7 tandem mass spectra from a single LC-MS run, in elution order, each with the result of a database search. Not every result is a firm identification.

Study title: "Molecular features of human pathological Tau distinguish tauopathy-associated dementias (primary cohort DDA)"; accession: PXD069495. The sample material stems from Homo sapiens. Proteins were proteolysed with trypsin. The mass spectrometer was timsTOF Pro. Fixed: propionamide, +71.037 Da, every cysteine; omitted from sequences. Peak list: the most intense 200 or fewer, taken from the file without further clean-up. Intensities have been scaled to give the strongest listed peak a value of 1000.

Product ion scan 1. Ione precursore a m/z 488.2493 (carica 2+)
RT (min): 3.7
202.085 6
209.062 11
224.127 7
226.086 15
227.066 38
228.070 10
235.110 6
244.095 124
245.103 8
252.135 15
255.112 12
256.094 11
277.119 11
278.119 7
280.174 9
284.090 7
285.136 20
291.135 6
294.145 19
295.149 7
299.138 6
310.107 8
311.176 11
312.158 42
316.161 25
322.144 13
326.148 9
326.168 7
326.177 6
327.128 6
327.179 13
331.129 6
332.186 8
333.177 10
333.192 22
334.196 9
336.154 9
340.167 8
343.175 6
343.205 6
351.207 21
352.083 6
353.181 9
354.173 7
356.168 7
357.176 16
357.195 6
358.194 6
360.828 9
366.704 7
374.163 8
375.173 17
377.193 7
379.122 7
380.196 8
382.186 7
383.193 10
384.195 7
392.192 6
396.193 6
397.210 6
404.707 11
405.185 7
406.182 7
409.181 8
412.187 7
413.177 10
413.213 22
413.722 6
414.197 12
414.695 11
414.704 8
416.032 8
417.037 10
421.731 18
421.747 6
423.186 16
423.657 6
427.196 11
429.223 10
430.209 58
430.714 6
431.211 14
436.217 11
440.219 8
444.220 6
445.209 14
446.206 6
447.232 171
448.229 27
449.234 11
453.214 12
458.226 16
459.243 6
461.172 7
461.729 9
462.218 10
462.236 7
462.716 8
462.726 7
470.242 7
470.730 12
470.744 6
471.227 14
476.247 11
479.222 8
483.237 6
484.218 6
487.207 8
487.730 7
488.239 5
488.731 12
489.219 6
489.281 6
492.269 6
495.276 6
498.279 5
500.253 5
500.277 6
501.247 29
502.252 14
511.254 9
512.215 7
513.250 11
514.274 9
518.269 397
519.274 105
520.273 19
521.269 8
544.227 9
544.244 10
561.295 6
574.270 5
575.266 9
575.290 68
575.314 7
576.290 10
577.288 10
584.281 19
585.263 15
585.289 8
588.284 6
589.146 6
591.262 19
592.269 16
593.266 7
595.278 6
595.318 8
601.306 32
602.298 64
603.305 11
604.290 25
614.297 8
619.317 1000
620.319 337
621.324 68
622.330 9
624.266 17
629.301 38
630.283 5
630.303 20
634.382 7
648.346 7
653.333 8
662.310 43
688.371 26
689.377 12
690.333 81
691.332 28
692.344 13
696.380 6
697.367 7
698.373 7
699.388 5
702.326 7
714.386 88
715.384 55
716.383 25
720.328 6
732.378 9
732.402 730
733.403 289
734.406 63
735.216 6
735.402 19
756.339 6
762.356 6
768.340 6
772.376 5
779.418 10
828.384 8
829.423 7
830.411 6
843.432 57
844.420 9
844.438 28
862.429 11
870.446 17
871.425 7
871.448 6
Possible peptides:
  DQLTANSAR (near certain, 99%)
Modifications: none
Elemental formula: C38H66N14O16
Share of listed intensity explained: 68%
Protein's organism: Homo sapiens
Neutral mass: 974.484 Da
Termini: one end was not made by the enzyme
Residues whose order the peaks leave open: D1-Q2, S7-R9
Explained peaks: y3+ (333.19) | y4+ (447.23) | y5+ (518.27) | y6+ (619.32) | y7+ (732.40) | y7++ (366.70) | b2+ (244.10) | b3+ (357.18) | b4+ (458.23) | y3-NH3+ (316.16) | y4-H2O+ (429.22) | y4-NH3+ (430.21) | y5-NH3+ (501.25) | y6-H2O+ (601.31) | y7-H2O+ (714.39) | y7-NH3++ (358.19) | y8-NH3+ (843.43) | y8-H2O++ (421.73) | b2-H2O+ (226.09) | b2-NH3+ (227.07) | b4-H2O+ (440.22) | b5-H2O+ (511.25) | b2-NH3+ M+1 (228.07) | y3+ M+1 (334.20) | y4-NH3+ M+1 (431.21) | y5-NH3+ M+1 (502.25) | y5+ M+1 (519.27) | y5+ M+2 (520.27) | y6+ M+1 (620.32) | y6+ M+2 (621.32) | y6+ M+3 (622.33) | y7-H2O+ M+1 (715.38) | y7-H2O+ M+2 (716.38) | y7+ M+1 (733.40) | y7+ M+2 (734.41) | y8-NH3+ M+1 (844.44)

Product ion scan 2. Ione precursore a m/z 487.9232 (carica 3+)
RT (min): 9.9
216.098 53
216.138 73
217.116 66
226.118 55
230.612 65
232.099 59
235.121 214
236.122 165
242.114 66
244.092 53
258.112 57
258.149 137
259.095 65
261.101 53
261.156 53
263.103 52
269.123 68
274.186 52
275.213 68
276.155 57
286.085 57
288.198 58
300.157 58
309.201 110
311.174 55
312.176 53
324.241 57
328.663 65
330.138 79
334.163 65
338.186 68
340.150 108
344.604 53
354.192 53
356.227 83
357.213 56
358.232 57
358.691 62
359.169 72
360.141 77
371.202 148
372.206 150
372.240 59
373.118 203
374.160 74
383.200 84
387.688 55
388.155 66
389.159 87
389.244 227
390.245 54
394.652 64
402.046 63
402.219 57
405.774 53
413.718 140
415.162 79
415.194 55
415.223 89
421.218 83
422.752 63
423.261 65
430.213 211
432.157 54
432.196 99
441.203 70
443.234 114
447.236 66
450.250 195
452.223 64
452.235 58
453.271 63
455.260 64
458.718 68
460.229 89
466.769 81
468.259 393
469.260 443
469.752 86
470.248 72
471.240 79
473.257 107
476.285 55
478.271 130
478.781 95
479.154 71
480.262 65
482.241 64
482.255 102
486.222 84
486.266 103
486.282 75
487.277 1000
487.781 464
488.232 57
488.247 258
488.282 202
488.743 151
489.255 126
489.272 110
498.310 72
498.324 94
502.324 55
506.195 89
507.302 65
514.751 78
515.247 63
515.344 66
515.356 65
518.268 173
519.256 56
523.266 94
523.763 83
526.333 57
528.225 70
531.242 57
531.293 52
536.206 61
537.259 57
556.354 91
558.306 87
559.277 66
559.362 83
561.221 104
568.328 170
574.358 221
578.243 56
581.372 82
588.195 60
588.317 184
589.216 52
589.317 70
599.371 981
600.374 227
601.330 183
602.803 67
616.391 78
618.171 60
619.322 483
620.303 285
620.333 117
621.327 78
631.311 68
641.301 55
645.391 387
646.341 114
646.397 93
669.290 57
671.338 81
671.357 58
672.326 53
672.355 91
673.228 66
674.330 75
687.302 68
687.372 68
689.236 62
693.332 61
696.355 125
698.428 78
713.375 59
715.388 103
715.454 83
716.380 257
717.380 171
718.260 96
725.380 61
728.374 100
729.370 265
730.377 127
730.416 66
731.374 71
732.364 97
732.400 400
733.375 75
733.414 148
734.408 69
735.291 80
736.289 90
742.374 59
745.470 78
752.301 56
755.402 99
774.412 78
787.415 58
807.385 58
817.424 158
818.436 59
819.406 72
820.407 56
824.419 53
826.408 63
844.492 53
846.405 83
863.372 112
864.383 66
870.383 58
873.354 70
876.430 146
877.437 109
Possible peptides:
  KECCEKPLLEK (very likely, 85%)
  anything else (long shot, 15%)
Modifications: only the fixed ones
Elemental formula: C62H108N16O20S2
Share of listed intensity explained: 13%
Protein's organism: Homo sapiens
Neutral mass: 1460.748 Da
Termini: one end was not made by the enzyme
Residues whose order the peaks leave open: K1-E2, C4-E5, E10-K11
Explained peaks: y2+ (276.16) | y3+ (389.24) | y4+ (502.32) | y5+ (599.37) | y9++ (602.80) | b2+ (258.15) | b3+ (432.20) | b5+ (735.29) | b6+ (863.37) | b8++ (537.26) | y3-NH3+ (372.21) | y5-H2O+ (581.37) | b3-NH3+ (415.16) | b4-NH3+ (589.22) | b5-NH3+ (718.26) | prec-NH3+++ (482.26) | y3+ M+1 (390.25) | y5+ M+1 (600.37)

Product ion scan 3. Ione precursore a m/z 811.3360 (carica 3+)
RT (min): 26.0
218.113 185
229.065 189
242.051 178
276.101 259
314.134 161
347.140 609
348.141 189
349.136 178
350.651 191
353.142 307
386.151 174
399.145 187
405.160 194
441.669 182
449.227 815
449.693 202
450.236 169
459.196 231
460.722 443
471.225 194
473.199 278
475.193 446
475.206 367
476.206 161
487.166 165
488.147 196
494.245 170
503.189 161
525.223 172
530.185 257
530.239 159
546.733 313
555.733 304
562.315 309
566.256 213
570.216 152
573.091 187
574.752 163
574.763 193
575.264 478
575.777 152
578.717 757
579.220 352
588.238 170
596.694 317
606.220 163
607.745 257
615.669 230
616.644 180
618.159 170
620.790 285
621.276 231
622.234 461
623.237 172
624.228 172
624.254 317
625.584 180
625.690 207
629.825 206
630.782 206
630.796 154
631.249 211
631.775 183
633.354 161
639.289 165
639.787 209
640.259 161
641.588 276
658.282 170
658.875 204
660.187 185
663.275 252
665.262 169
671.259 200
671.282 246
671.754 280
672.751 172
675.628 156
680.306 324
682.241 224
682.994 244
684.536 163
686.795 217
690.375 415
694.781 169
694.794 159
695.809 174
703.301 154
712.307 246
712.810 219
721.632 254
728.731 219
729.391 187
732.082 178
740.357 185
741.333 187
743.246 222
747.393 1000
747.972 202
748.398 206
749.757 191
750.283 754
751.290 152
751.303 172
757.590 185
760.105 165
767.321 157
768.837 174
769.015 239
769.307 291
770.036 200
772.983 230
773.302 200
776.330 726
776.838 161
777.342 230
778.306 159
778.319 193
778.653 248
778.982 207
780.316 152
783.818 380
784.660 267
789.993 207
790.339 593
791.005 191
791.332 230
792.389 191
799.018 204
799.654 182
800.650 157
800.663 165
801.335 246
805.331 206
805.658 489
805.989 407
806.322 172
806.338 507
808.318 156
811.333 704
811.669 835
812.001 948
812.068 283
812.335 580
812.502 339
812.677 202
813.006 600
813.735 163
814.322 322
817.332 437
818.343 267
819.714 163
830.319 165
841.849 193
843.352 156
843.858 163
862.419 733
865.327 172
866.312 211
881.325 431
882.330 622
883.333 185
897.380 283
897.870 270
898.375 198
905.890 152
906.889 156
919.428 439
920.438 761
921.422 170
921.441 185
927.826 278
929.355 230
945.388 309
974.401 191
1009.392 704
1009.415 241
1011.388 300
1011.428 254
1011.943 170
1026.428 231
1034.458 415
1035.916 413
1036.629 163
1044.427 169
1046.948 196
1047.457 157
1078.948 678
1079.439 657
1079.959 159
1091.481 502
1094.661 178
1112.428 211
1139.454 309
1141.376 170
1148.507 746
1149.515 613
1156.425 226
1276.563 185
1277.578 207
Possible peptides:
  MQAQM[Dioxidation]QMQM[Oxidation]QGGDGDGGALGHHV (likely, 65%)
  M[Dioxidation]QAQMQMQM[Oxidation]QGGDGDGGALGHHV (long shot, 15%)
  M[Oxidation]QAQM[Dioxidation]QMQMQGGDGDGGALGHHV (long shot, 5%)
These differ only in where the modification sits.
Protein's organism: Homo sapiens
Neutral mass: 2430.986 Da
Explained peaks (best match): y4+ (449.23) | y5+ (562.32) | y6+ (633.35) | y7+ (690.38) | y8+ (747.39) | y9+ (862.42) | y10+ (919.43) | y11+ (1034.46) | y12+ (1091.48) | y13+ (1148.51) | y13++ (574.76) | y14+ (1276.56) | y15++ (712.31) | y16++ (776.33) | y17++ (841.85) | y18++ (905.89) | b4+ (459.20) | b5+ (622.23) | b6+ (750.28) | b7+ (881.33) | b8+ (1009.39) | b9+ (1156.43) | y15-CH4SO++ (680.31) | y15-H2O++ (703.30) | y16-H2O++ (767.32) | y18-NH3++ (897.38) | prec-H2O+++ (805.33) | prec-NH3+++ (805.66) | prec+++ (811.33) | b5+ M+1 (623.24) | y15++ M+1 (712.81) | y8+ M+1 (748.40) | b6+ M+1 (751.29) | y16++ M+1 (776.84) | y16++ M+2 (777.34) | prec-NH3+++ M+1 (805.99) | prec-NH3+++ M+2 (806.32) | prec+++ M+1 (811.67) | prec+++ M+2 (812.00) | prec+++ M+3 (812.34) | y13+ M+1 (1149.52) | y14+ M+1 (1277.58)

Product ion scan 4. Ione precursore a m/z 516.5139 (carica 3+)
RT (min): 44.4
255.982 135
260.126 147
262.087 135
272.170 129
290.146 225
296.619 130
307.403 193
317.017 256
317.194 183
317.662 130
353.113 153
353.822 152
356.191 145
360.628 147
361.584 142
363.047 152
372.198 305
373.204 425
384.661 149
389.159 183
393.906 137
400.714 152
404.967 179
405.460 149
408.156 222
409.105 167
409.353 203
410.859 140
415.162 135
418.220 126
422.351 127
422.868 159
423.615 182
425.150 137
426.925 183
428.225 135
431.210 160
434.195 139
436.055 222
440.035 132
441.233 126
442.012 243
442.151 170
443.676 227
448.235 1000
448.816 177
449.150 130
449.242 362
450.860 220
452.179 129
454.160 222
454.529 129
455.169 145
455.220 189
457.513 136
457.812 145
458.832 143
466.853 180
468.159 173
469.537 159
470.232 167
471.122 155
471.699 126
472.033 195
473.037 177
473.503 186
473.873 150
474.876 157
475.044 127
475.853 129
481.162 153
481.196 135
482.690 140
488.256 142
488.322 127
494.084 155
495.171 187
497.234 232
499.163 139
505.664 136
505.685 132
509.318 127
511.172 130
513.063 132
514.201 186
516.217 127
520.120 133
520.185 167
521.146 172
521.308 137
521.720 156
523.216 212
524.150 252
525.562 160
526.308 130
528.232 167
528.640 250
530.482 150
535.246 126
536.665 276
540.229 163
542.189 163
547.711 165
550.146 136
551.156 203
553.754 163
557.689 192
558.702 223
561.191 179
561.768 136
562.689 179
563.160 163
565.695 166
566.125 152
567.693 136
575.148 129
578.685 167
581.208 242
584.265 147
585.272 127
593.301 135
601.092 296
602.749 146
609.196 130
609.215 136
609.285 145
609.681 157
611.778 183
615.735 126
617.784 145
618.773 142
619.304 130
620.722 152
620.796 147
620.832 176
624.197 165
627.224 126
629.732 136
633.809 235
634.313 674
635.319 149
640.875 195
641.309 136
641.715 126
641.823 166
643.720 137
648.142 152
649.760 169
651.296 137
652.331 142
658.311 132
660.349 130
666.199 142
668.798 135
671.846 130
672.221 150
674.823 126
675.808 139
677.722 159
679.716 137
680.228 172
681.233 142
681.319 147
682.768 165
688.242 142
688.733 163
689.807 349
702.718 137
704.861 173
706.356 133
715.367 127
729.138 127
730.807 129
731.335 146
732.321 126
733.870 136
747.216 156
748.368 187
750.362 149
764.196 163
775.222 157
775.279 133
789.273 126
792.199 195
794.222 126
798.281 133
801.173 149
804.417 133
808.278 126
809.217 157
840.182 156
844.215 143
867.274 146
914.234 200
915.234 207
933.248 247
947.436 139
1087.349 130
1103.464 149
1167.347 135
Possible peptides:
  DCEQAENWMAAR, carrying an iron(III) ion in place of three protons (+52.911 Da) at an undetermined site (toss-up, 40%)
  anything else (toss-up, 60%)
Neutral mass: 1546.520 Da
Explained peaks: y3+ (317.19) | y4+ (448.24) | y5+ (634.31) | y5++ (317.66) | y6+ (748.37) | y10++ (629.73) | b3+ (472.03) | b7+ (914.23) | y4-NH3+ (431.21) | y6-NH3+ (731.34) | y10-H2O++ (620.72) | a2+ (262.09) | y4+ M+1 (449.24) | y5+ M+1 (635.32) | b7+ M+1 (915.23)

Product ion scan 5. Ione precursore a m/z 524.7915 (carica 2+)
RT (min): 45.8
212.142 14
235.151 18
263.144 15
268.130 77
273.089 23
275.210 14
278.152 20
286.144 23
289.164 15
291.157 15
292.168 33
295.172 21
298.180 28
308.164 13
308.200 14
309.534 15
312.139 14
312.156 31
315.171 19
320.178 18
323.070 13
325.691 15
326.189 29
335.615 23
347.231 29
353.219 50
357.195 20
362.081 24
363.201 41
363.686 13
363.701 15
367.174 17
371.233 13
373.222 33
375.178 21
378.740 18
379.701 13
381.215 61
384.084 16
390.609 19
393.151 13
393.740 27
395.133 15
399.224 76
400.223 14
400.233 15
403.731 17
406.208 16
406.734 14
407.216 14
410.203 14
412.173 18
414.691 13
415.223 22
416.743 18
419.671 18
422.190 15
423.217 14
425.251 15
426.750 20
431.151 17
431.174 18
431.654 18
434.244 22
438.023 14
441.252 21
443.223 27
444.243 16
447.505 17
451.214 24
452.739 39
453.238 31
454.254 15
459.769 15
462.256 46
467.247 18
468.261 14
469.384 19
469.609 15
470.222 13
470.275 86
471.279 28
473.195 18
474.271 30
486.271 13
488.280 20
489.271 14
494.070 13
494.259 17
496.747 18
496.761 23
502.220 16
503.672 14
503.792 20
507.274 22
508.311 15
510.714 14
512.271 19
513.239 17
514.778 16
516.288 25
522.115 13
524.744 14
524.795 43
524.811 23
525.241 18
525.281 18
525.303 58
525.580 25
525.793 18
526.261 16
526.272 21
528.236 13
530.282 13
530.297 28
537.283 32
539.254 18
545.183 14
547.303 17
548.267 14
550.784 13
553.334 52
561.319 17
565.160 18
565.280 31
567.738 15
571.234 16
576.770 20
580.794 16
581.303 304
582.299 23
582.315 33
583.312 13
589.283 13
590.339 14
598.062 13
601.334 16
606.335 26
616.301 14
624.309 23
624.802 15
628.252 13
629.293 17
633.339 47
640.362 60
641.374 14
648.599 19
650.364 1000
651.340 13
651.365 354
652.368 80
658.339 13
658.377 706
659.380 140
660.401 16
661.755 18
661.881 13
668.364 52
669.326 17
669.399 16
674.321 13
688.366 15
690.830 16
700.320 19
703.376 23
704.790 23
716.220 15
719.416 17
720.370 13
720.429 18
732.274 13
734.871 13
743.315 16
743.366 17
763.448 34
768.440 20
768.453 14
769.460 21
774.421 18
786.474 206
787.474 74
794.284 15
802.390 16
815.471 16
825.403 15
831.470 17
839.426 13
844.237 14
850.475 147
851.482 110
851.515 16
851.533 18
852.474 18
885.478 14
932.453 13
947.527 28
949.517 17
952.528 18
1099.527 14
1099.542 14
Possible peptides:
  TPSLPT[Dehydrated]PPTR (very likely, 85%)
  anything else (long shot, 15%)
Modifications: dehydration on T6
Elemental formula: C47H77N13O14
Share of listed intensity explained: 34%
Protein's organism: Homo sapiens
Neutral mass: 1047.568 Da
Residues whose order the peaks leave open: P5-T6, P8-R10
Explained peaks: y3+ (373.22) | y4+ (470.28) | y6+ (650.36) | y6++ (325.69) | y7+ (763.45) | y8+ (850.48) | y9+ (947.53) | y9++ (474.27) | b3+ (286.14) | b4+ (399.22) | y6-NH3+ (633.34) | y8-H2O++ (416.74) | b3-H2O+ (268.13) | b4-H2O+ (381.22) | prec-NH3++ (516.29) | prec++ (524.80) | internal PT[Dehydrated]P (278.15) | internal PSL (298.18) | b4+ M+1 (400.22) | y4+ M+1 (471.28) | y6+ M+1 (651.37) | y6+ M+2 (652.37) | y8+ M+1 (851.48)

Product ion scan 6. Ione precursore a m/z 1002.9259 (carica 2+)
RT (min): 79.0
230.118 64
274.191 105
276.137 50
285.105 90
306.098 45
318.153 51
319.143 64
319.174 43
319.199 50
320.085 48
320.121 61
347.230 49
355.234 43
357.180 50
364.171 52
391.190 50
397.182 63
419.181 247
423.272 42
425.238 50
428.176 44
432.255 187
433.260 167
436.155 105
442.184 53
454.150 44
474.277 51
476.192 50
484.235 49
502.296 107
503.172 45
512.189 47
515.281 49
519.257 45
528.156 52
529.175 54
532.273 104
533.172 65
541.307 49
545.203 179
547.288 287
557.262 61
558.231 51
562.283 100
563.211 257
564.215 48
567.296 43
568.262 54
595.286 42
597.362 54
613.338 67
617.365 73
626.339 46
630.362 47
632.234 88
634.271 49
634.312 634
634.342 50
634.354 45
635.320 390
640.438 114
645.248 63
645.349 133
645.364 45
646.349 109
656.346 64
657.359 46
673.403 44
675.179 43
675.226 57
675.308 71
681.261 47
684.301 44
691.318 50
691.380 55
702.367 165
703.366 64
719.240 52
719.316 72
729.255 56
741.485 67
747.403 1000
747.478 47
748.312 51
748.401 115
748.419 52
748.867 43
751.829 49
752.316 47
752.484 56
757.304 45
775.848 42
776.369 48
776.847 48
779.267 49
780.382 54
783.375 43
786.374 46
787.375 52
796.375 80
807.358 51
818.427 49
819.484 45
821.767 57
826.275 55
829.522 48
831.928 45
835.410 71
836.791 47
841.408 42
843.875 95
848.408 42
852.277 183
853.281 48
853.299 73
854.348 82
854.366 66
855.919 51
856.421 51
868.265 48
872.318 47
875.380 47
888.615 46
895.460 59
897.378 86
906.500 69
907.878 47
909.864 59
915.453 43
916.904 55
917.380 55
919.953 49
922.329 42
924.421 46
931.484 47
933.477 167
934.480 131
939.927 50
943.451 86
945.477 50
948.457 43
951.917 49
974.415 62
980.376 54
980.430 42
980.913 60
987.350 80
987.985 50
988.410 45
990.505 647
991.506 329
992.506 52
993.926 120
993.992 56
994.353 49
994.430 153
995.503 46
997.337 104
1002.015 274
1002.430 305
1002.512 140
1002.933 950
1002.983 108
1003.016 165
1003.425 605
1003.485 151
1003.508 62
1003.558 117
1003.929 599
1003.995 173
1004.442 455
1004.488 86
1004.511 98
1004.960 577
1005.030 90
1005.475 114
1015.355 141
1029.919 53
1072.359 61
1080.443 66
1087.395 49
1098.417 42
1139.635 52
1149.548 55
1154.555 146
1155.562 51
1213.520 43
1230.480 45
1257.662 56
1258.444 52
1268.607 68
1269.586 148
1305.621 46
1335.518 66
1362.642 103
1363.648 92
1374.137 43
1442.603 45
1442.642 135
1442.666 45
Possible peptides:
  N[Deamidated]GFDQCDYGWLSDASVR (near certain, 98%)
Modifications: deamidation on N1
Elemental formula: C86H121N23O31S
Share of listed intensity explained: 35%
Protein's organism: Homo sapiens
Neutral mass: 2003.837 Da
Residues whose order the peaks leave open: N1-G2, D4-Q5, A14-S15, V16-R17
Explained peaks: y2+ (274.19) | y4+ (432.26) | y5+ (547.29) | y6+ (634.31) | y7+ (747.40) | y8+ (933.48) | y9+ (990.51) | y11+ (1268.61) | y12+ (1442.64) | y15++ (916.90) | b3+ (320.12) | b5+ (563.21) | b7+ (852.28) | b8+ (1015.36) | b9+ (1072.36) | b10+ (1258.44) | y8-H2O+ (915.45) | y13-H2O++ (776.85) | b5-H2O+ (545.20) | b6-H2O+ (719.24) | b8-H2O+ (997.34) | a8+ (987.35) | prec-H2O++ (993.93) | prec++ (1002.93) | internal DQCD (533.17) | b5+ M+1 (564.22) | y6+ M+1 (635.32) | y7+ M+1 (748.40) | b7+ M+1 (853.28) | y8+ M+1 (934.48) | y9+ M+1 (991.51) | y9+ M+2 (992.51) | prec-H2O++ M+1 (994.43)

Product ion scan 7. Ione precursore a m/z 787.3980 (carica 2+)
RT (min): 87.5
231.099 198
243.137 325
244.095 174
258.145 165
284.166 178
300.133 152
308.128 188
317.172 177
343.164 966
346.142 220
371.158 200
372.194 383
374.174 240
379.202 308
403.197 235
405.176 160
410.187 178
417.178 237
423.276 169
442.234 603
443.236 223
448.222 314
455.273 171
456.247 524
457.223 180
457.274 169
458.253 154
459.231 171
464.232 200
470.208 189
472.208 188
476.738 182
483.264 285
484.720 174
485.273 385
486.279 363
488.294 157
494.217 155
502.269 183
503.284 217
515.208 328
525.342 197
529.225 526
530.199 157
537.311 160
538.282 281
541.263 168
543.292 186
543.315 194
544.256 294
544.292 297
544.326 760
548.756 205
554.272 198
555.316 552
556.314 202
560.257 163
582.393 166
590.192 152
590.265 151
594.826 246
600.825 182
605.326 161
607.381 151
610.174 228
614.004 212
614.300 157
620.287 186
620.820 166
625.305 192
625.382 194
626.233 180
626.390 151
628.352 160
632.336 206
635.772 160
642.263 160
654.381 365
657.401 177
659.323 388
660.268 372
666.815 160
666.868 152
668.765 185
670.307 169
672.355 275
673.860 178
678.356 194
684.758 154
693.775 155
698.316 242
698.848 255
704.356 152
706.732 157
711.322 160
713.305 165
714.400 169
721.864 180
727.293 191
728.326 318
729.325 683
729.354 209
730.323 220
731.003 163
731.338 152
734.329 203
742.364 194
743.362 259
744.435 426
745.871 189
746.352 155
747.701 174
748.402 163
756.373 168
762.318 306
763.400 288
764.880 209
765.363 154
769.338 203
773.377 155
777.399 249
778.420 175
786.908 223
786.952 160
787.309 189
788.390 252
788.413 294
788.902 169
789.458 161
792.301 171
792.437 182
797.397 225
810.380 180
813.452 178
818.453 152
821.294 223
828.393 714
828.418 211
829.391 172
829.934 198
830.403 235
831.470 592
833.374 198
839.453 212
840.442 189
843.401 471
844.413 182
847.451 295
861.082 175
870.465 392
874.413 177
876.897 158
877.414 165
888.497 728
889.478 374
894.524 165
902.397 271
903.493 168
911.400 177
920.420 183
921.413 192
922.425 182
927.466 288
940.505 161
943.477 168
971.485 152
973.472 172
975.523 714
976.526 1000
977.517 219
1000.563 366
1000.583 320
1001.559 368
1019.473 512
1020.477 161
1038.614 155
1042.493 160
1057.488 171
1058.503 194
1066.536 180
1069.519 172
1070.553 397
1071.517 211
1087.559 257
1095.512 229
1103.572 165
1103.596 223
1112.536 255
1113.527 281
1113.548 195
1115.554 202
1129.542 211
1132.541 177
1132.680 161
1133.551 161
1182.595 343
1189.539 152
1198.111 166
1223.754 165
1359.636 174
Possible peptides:
  VNEVIVGN[Deamidated]DQLMEI (toss-up, 55%)
  VNEVIVGNDQ[Deamidated]LMEI (long shot, 10%)
  anything else (long shot, 35%)
These differ only in where the modification sits.
Neutral mass: 1572.781 Da
Explained peaks (best match): y8+ (920.42) | y9+ (1019.47) | y10+ (1132.54) | b3+ (343.16) | b4+ (442.23) | b5+ (555.32) | b6+ (654.38) | b10+ (1069.52) | b11+ (1182.60) | y2-H2O+ (243.14) | y3-H2O+ (374.17) | y6-NH3+ (731.34) | y8-H2O+ (902.40) | y10-NH3+ (1115.55) | b5-H2O+ (537.31) | b5-NH3+ (538.28) | a6+ (626.39) | b4+ M+1 (443.24) | y9+ M+1 (1020.48) | y10+ M+1 (1133.55)